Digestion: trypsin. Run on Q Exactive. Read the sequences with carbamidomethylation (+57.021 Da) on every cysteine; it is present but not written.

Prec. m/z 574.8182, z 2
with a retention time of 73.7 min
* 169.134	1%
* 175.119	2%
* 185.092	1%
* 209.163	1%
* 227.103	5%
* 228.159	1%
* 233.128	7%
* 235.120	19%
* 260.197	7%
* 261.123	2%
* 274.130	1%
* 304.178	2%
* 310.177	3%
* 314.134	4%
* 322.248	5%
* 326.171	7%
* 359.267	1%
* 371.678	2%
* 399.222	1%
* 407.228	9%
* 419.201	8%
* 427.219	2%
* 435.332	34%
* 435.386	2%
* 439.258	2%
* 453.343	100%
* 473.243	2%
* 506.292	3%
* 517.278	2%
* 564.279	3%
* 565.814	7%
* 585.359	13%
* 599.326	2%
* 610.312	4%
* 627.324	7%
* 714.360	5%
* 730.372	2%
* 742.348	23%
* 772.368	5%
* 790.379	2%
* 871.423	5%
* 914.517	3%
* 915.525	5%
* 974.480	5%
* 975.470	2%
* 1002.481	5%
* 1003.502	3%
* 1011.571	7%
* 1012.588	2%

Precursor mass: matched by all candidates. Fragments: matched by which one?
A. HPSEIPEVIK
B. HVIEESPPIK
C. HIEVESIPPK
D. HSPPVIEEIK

A.

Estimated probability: 99%
Annotation: 235.12 (b2) | 585.36 (y5) | 565.81 (prec-H2O++) | 326.17 (internal PEV) | 260.20 (y2) | 1011.57 (y9) | 772.37 (b7-H2O) | 871.42 (b8-H2O) | 314.13 (internal PSE) | 564.28 (b5) | 914.52 (y8) | 506.29 (y9++) | 790.38 (b7) | 439.26 (internal IPEV) | 427.22 (internal PSEI) | 359.27 (y3)